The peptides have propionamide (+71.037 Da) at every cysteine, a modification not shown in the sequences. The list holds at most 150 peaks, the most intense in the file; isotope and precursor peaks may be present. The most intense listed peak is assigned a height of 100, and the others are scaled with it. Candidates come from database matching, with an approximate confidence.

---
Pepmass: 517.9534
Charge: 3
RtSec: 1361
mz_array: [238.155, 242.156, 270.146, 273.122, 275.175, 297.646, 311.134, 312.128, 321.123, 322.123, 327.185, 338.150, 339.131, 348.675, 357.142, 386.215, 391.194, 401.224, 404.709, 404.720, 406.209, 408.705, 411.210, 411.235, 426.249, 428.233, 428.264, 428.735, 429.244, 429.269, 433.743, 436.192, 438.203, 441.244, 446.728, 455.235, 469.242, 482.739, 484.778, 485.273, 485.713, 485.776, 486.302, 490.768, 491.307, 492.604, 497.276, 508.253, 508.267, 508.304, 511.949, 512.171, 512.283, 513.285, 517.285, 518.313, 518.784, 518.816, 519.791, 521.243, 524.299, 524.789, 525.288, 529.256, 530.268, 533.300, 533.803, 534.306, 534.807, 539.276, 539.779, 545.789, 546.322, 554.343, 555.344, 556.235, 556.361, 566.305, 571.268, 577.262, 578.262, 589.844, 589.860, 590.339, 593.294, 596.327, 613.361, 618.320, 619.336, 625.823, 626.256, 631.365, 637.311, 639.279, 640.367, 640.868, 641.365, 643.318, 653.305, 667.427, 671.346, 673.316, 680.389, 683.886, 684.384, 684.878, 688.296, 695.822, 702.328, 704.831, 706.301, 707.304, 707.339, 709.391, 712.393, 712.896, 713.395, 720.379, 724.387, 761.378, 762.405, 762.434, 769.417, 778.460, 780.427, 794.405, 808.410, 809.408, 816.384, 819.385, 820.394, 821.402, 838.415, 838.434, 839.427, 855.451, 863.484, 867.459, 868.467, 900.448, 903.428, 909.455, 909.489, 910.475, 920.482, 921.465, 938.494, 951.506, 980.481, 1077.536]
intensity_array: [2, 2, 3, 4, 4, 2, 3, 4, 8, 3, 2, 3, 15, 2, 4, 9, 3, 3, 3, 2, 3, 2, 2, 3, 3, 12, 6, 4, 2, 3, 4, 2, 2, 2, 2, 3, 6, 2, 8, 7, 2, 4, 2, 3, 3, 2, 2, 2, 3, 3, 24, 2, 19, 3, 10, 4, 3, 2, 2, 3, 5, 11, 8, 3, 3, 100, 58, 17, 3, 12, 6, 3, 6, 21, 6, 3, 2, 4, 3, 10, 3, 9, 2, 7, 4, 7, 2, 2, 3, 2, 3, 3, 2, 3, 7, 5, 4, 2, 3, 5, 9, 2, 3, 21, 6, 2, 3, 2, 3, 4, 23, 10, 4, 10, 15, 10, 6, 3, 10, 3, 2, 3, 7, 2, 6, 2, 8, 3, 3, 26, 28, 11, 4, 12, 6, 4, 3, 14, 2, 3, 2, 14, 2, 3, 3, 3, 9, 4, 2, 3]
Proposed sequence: QGSTIPINQARPNR
Conf.: high
Modifications: none
Intensity explained: 44%
Backbone bonds with an ion: 9 of 13
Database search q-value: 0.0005
Specificity: one end was not made by the enzyme
Peak labels: 386.215 y3 | 613.361 y5 | 855.451 y7 | 428.233 y7++ | 484.778 y8++ | 533.300 y9++ | 589.844 y10++ | 640.367 y11++ | 683.886 y12++ | 712.393 y13++ | 273.122 b3 | 596.327 y5-NH3 | 724.387 y6-NH3 | 838.434 y7-NH3 | 951.506 y8-NH3 | 524.789 y9-NH3++ | 631.365 y11-H2O++ | 357.142 b4-NH3 | 469.242 b5-H2O | 566.305 b6-H2O | 794.405 b8-NH3 | 511.949 parent-H2O+++ | 680.389 PINQAR internal | 428.735 y7++ M+1 | 512.283 parent-H2O+++ M+1 | 525.288 y9-NH3++ M+1 | 533.803 y9++ M+1 | 534.306 y9++ M+2 | 534.807 y9++ M+3 | 640.868 y11++ M+1 | 641.365 y11++ M+2 | 684.384 y12++ M+1 | 712.896 y13++ M+1 | 713.395 y13++ M+2

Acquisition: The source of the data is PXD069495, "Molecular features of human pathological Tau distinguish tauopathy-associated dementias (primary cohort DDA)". The analysed material came from Homo sapiens. Recorded for this sample: material: cerebral cortex; clinical group: chronic traumatic encephalopathy; extract: sarkosyl-insoluble fraction. Proteins were cut into peptides with trypsin. For these measurements the instrument was timsTOF Pro.